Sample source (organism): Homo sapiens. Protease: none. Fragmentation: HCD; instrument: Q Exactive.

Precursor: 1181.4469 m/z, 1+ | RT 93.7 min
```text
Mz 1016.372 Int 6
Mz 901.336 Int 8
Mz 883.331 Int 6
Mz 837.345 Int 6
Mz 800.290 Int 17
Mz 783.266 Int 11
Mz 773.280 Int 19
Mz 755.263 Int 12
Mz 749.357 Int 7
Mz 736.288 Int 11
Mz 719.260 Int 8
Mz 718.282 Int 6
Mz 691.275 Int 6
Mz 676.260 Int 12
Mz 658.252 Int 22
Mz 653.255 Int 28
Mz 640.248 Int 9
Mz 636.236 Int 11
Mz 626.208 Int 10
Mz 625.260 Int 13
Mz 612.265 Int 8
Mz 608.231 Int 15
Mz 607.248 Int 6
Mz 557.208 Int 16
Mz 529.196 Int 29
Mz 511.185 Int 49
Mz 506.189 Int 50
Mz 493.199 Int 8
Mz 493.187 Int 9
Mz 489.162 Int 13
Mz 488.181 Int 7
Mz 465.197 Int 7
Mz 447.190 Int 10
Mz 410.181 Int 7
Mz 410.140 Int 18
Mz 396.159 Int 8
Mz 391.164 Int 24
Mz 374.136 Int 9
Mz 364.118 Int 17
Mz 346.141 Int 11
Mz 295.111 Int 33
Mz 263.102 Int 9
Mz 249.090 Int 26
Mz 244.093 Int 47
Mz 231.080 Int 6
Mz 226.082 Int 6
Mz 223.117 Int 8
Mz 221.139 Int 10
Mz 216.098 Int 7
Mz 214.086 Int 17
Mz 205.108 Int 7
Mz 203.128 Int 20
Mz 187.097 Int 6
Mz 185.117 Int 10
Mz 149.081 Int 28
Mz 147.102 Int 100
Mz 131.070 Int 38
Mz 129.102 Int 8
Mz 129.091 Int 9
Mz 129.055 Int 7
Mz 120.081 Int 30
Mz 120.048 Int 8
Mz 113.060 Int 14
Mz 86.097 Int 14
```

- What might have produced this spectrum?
  NEFDFM[+15.9949]TDF (99%)

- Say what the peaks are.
  529.20,y4
676.26,y5
244.09,b2
391.16,b3
506.19,b4
653.26,b5
800.29,b6
901.34,b7
1016.37,b8
263.10,y2-H2O
465.20,y4-CH4SO
511.19,y4-H2O
612.27,y5-CH4SO
658.25,y5-H2O
773.28,y6-H2O
488.18,b4-H2O
489.16,b4-NH3
636.24,b5-NH3
736.29,b6-CH4SO
783.27,b6-NH3
837.35,b7-CH4SO
883.33,b7-H2O
216.10,a2
625.26,a5
364.12,internal M[+15.9949]TD
396.16,internal FM[+15.9949]T
410.14,internal DFM[+15.9949]
557.21,internal FDFM[+15.9949]
120.08,F immonium